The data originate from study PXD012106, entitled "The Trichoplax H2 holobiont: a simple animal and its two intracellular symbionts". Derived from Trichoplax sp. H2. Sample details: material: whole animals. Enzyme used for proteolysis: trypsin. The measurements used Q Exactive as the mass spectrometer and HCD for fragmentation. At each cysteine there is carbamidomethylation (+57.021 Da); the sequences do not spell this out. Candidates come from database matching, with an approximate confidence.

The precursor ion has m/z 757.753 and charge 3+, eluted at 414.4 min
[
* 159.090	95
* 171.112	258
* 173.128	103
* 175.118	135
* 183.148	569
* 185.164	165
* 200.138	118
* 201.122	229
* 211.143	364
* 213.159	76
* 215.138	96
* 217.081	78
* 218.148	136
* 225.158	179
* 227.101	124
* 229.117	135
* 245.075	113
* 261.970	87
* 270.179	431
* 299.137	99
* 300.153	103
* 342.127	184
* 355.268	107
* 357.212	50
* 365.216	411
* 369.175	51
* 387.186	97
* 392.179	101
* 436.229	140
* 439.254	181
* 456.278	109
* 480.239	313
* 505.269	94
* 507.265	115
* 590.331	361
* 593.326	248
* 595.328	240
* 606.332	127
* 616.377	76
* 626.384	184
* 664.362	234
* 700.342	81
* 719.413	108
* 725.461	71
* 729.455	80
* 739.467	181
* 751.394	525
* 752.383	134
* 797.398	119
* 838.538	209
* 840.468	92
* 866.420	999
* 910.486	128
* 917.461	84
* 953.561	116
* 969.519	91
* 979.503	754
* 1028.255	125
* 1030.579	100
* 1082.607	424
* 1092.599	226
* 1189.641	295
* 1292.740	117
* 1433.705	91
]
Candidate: IGVIDKIVDEPLLDSAIDFAK
Certainty: 99%
Modifications: none
Elemental formula: C104H171N23O33
Intensity explained: 75%
Precursor neutral mass: 2270.237 Da
Order not fixed by the main ion series: I1-G2, I4-K6, A20-K21
Annotated peaks:
mz,ion
866.42,y8
979.50,y9
183.15,PL-CO internal
751.39,y7
270.18,b3
1082.61,b10
365.22,y3
211.14,PL internal
590.33,b11 2+
480.24,y4
1189.64,y11
171.11,b2
593.33,y5
595.33,y11 2+
664.36,y6
201.12,y2-NH3
838.54,b8
342.13,DEP internal
626.38,b6
439.25,PLLD internal
739.47,b7
185.16,VI-CO internal
218.15,y2
229.12,ID internal
227.10,EP internal
200.14,y2-H2O
1292.74,b12
953.56,b9
245.08,DE internal
456.28,VIDK internal
300.15,AID internal
387.19,LDSA internal
1433.71,y13
217.08,DE-CO internal
213.16,VI internal
357.21,IDK internal